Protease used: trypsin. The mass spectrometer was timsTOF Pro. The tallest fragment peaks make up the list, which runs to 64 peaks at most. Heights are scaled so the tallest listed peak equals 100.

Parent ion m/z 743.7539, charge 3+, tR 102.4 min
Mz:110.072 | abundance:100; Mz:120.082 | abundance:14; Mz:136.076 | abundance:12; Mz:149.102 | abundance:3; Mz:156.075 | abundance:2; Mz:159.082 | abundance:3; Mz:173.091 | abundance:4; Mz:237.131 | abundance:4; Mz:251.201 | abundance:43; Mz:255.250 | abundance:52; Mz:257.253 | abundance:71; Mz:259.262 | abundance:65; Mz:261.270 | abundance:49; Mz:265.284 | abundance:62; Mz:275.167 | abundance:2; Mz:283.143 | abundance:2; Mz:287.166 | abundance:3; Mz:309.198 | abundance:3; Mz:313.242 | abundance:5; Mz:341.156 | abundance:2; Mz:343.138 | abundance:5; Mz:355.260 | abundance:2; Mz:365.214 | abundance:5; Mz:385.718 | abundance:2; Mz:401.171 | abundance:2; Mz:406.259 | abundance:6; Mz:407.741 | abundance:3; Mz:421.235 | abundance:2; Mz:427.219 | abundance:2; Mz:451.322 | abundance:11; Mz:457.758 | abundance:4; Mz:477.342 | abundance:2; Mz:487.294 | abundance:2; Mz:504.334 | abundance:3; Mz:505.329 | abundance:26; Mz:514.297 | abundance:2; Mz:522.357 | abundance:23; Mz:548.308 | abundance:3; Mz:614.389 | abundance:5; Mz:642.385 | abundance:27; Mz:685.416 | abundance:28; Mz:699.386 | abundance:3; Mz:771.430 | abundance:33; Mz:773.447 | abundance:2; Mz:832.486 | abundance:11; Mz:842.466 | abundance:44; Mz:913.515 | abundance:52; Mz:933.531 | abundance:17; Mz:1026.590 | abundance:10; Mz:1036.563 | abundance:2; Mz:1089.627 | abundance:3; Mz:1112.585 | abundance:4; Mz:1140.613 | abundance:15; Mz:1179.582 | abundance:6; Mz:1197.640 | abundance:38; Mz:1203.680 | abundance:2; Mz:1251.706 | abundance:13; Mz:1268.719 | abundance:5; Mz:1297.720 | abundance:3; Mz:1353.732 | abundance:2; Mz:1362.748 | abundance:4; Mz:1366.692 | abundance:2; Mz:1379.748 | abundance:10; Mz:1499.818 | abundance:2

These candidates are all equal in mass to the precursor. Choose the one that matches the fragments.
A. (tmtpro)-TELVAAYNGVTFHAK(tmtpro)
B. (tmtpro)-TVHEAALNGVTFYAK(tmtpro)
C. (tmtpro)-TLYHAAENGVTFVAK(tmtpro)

The peptide is (tmtpro)-TVHEAALNGVTFYAK(tmtpro) (B). How many b and y ions does each candidate match? 3 for A, 17 for B and 4 for C.

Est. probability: 0.99
Annotation:
* 110.072 = H immonium
* 120.082 = F immonium
* 136.076 = Y immonium
* 406.259 = b1
* 451.322 = y1
* 477.342 = a2
* 505.329 = b2
* 522.357 = y2
* 614.389 = a3
* 642.385 = b3
* 685.416 = y3
* 699.386 = b11(2+)
* 771.430 = b4
* 832.486 = y4
* 842.466 = b5
* 913.515 = b6
* 933.531 = y5
* 1026.590 = b7
* 1089.627 = y7
* 1140.613 = b8
* 1197.640 = b9
* 1203.680 = y8
* 1379.748 = b11-H2O